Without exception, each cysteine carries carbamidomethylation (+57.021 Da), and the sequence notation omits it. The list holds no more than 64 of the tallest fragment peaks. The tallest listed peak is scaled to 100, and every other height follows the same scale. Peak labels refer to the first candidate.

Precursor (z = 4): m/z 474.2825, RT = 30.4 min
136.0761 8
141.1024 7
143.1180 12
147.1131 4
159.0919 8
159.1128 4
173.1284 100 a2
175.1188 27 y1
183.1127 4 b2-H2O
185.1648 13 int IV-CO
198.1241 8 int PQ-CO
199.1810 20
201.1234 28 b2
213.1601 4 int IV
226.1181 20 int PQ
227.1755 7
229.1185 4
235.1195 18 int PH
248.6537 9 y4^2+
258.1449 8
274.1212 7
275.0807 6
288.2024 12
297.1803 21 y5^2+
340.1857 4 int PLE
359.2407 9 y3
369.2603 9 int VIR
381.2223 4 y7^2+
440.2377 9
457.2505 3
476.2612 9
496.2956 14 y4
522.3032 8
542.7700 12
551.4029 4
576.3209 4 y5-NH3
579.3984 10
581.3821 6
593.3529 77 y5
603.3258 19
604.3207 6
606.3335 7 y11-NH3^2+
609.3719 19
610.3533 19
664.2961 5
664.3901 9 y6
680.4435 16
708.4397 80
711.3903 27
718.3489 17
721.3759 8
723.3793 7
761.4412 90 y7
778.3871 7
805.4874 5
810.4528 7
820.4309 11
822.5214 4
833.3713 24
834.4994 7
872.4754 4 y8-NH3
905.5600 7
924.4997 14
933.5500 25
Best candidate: SIVIRPLEPQPAPHLAR - 90%
Precursor mass error: +3.2 ppm
Share of listed intensity explained: 49%
Bonds covered: 7 of 16
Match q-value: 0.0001
From protein: 116 kDa U5 small nuclear ribonucleoprotein component (EFTUD2, Q15029)
Residues: 915-931
Taxon: Homo sapiens
Observed mass: 1893.101 Da

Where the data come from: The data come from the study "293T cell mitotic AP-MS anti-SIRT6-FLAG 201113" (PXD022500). Organism: Homo sapiens. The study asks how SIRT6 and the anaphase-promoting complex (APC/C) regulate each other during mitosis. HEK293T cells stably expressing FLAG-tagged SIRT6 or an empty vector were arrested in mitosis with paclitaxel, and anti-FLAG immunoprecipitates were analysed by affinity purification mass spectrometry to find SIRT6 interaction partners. Conditions of this sample: strain: HEK293T; material: cells; treatment: paclitaxel (mitotic arrest); time: mitosis; medium: DMEM with 10% fetal bovine serum; extract: anti-FLAG immunoprecipitation, in-gel digest. Enzyme used for proteolysis: trypsin. Fragmentation: HCD; instrument: Q Exactive HF.